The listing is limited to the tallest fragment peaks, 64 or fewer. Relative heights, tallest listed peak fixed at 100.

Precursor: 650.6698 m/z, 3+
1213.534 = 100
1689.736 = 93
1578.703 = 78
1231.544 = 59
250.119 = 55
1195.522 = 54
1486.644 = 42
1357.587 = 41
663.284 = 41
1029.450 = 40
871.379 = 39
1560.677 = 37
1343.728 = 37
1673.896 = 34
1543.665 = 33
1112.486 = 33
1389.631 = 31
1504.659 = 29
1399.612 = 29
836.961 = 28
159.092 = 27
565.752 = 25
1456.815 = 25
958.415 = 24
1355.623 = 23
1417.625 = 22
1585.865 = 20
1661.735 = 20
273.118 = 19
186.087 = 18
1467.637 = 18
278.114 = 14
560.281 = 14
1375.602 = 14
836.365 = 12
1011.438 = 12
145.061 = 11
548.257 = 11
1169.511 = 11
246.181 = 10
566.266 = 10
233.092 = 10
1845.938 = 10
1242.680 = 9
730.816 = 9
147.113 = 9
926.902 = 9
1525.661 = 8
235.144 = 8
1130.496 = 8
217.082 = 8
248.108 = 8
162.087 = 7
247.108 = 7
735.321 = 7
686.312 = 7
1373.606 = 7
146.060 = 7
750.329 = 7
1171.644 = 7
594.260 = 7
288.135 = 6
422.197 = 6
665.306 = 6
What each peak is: 147.113 -> y1 | 246.181 -> y2 | 250.119 -> a2 | 278.114 -> b2 | 1171.644 -> y11 | 1242.680 -> y12 | 1343.728 -> y13 | 1456.815 -> y14 | 1585.865 -> y15
Peptide call: NYSEITASGLRPTGQEVK
How sure: 90%
PTMs: none
Calculated monoisotopic mass: 1948.9854 Da
Mass error: +1.1 ppm
Intensity explained: 13%
From protein: Acetyl-CoA carboxylase (pod-2, H2L0M0)
Protein positions: 1048-1065
Species: Caenorhabditis elegans
Termini: one end was not made by the enzyme
Order taken from the database: N1-Y2, S8-E16

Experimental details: Species of origin: Caenorhabditis elegans. The sample: material: whole worm lysate, RNA bait pulldown; time: gravid adult; medium: NGM plates with E. coli HB101. The enzyme used for digestion was trypsin. Acquisition was done on Q Exactive. Note that fragments of known charge are reported as if singly charged.